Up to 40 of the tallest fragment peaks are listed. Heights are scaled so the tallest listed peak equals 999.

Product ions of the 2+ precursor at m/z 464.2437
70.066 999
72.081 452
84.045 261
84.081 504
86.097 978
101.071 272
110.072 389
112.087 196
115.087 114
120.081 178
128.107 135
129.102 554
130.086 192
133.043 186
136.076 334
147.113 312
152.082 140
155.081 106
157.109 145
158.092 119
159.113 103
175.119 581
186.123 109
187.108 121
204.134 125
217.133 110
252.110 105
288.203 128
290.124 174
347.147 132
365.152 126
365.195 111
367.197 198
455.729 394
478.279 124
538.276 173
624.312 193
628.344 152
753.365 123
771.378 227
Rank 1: RFSFSQR
Confidence: 0.99
Modifications: none | Calculated monoisotopic mass: 926.4722 Da | Intensity explained: 28% | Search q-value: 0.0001 | Protein: Unconventional myosin-XVIIIa (Myo18a, Q9JMH9) | Location: 138-144 | Neutral mass: 926.473 Da | Order not shown by the fragments: S3-F4, S5-Q6
Annotation: {"84.045": "immonium Q-17", "101.071": "immonium Q", "112.087": "immonium R-17", "120.081": "immonium F", "157.109": "y1-18", "158.092": "y1-17", "175.119": "y1", "455.729": "precursor-17^2", "538.276": "b4", "624.312": "y5", "753.365": "b6", "771.378": "y6"}

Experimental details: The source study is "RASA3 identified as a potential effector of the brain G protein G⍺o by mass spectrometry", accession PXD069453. The sample originates from Mus musculus. Sample details: material: whole brain lysate immunoprecipitate; treatment: anti-Gαo IP, GDP; dose: 100 µM nucleotide; extract: gel plug in-gel tryptic digest. Proteins were proteolysed with trypsin. The mass spectrometer used for acquisition was Q Exactive Plus.